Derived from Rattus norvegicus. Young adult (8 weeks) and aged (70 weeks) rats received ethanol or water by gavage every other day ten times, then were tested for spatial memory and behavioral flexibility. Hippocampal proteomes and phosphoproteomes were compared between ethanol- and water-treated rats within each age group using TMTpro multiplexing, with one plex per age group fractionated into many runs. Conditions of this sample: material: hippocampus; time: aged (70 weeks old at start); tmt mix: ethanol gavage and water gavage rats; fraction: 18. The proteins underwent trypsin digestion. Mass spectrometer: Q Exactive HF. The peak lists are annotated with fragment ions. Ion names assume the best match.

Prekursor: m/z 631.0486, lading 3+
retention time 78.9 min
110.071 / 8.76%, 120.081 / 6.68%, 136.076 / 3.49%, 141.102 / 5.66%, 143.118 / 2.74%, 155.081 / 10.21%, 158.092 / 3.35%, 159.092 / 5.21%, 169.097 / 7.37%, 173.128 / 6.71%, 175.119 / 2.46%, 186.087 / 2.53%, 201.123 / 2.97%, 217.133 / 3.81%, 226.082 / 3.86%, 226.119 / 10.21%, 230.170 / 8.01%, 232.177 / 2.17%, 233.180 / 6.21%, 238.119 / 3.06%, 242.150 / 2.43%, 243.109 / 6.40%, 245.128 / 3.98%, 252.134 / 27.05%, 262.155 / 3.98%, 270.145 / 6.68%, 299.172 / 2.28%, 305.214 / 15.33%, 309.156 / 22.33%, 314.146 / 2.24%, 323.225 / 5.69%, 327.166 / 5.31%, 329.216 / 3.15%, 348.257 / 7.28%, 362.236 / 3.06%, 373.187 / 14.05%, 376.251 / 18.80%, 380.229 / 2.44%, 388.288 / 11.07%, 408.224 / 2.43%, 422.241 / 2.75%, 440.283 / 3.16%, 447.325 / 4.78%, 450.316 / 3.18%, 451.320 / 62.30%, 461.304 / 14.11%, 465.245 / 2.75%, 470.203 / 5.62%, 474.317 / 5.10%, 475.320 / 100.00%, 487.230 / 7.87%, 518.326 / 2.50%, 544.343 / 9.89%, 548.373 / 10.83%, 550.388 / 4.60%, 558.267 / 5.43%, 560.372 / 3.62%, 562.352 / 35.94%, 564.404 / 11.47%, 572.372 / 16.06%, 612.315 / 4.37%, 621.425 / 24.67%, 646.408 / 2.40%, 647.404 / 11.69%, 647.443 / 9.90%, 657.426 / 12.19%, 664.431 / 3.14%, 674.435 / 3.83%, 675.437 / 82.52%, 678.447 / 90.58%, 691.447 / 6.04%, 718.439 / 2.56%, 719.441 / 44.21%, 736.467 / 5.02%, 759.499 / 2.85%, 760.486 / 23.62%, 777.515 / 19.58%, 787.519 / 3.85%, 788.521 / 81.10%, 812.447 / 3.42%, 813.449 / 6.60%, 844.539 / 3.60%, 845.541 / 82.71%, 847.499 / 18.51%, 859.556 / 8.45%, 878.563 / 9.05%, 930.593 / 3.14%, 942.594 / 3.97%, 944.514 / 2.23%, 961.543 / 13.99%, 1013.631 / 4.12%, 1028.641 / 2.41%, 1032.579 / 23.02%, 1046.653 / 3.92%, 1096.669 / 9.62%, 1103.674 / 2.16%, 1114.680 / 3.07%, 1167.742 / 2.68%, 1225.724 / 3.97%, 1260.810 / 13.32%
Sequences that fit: no confident match
Precursor neutral mass: 1890.124 Da